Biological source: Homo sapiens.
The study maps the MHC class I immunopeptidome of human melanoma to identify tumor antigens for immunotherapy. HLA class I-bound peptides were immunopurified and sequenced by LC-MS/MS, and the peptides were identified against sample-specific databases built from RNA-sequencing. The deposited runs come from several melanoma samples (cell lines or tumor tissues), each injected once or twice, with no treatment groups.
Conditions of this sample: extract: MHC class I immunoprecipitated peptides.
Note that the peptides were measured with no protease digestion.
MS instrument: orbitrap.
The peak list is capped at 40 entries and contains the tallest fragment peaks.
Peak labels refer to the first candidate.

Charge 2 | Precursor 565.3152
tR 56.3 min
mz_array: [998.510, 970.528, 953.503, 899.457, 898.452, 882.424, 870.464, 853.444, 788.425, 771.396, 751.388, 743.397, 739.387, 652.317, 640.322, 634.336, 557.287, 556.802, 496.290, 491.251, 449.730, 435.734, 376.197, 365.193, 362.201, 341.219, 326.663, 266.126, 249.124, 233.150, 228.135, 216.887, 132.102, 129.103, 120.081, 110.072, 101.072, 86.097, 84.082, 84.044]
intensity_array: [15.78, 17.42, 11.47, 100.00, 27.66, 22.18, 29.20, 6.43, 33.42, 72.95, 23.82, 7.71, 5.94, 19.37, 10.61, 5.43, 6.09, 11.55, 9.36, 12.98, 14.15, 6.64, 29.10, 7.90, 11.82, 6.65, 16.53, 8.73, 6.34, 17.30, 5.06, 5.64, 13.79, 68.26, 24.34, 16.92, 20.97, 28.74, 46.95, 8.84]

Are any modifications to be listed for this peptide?
No reportable modification.

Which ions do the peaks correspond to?
132.102	y1 +L
496.290	y4 +HQV
634.336	b5
771.396	b6 +H
899.457	b7 +Q
998.510	b8 +V
341.219	y3-H2O
853.444	y7-NH3
882.424	b7-NH3
491.251	b8-NH3++
743.397	a6
970.528	a8
556.802	precursor-NH3++
228.135	int. QV
266.126	int. HQ
365.193	int. QVH
84.044	imm. Q-NH3
84.082	imm. K-NH3
86.097	imm. L/I
101.072	imm. Q
110.072	imm. H
120.081	imm. F

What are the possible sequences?
KMFQVHQVL [near certain]